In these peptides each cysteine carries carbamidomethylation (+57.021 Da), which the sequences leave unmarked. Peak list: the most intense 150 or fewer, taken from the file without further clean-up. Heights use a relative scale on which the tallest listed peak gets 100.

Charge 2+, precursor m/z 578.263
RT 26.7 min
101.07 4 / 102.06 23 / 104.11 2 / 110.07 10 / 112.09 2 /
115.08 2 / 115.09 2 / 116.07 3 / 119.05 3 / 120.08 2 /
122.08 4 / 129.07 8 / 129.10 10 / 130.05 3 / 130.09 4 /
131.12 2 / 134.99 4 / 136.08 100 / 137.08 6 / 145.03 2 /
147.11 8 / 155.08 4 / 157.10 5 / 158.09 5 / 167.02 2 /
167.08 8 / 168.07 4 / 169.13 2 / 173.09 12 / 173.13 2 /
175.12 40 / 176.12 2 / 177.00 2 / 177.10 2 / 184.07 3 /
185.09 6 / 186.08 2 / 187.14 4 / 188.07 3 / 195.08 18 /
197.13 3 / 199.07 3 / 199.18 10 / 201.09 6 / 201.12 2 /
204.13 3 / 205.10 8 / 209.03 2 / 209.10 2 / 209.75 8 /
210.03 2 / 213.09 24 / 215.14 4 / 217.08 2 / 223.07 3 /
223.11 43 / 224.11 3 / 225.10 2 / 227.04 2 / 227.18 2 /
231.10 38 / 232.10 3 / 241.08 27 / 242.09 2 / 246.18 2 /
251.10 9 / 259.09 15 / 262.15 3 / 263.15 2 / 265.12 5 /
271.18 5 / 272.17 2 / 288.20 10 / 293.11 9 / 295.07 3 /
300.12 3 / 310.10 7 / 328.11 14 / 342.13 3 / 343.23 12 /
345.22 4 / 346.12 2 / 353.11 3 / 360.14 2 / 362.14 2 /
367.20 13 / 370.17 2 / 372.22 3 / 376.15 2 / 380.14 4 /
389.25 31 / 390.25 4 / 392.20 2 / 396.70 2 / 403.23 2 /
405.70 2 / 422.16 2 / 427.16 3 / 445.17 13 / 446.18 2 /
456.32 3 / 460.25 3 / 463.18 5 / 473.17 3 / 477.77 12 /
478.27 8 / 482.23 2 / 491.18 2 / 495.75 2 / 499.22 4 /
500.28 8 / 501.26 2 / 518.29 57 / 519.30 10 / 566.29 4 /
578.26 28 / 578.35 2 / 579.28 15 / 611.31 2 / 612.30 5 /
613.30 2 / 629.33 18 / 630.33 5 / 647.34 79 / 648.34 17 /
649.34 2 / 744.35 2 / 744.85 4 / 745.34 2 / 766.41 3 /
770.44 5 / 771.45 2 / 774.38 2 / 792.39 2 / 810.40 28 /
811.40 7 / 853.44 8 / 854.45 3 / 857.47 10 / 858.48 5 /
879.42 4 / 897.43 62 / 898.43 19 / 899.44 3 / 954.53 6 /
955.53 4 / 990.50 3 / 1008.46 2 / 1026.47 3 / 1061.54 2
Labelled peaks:
  175.12 y1+ +R
  288.20 y2+ +I
  389.25 y3+ +T
  518.29 y4+ +E
  647.34 y5+ +E
  810.40 y6+ +Y
  405.70 y6++
  897.43 y7+ +S
  1026.47 y8+ +E
  259.09 b2+ +EE
  346.12 b3+ +S
  158.09 y1-NH3+
  271.18 y2-NH3+
  372.22 y3-NH3+
  500.28 y4-H2O+
  501.26 y4-NH3+
  629.33 y5-H2O+
  792.39 y6-H2O+
  396.70 y6-H2O++
  879.42 y7-H2O+
  1008.46 y8-H2O+
  241.08 b2-H2O+
  328.11 b3-H2O+
  491.18 b4-H2O+
  102.06 a1+
  231.10 a2+
  578.26 parent++
  187.14 int TI-CO
  197.13 int TI-H2O
  199.07 int ES-H2O
  215.14 int TI
  217.08 int ES
  223.11 int SY-CO
  251.10 int SY
  265.12 int YE-CO
  293.11 int YE
  342.13 int EET-H2O
  360.14 int EET
  362.14 int ESY-H2O
  380.14 int ESY
  422.16 int YEE
  112.09 immonium R-NH3
  136.08 immonium Y
  137.08 immonium Y isotope
  176.12 y1+ isotope
  224.11 int SY-CO isotope
  232.10 a2+ isotope
  242.09 b2-H2O+ isotope
  390.25 y3+ isotope
  519.30 y4+ isotope
  630.33 y5-H2O+ isotope
  648.34 y5+ isotope
  649.34 y5+ 2nd isotope
  811.40 y6+ isotope
  898.43 y7+ isotope
  899.44 y7+ 2nd isotope
Assignment: EESYEETIR (0.99)
Modified residues: none | Bonds covered: 8 of 8 | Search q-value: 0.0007 | Order taken from the database: none
Likely co-fragmented peptide: AEPSGQELPVK, charge 2, m/z 577.81; its peaks: y1+ 147.11, b2+ 201.09, y2+ 246.18, y3+ 343.23, y4+ 456.32, y7+ 770.44, y8+ 857.47, y9+ 954.53

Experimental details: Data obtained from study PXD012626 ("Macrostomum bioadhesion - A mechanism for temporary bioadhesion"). Organism: Macrostomum lignano. Conditions of this sample: strain: DV1. For digestion, trypsin was used. Instrument and fragmentation method: Q Exactive, HCD.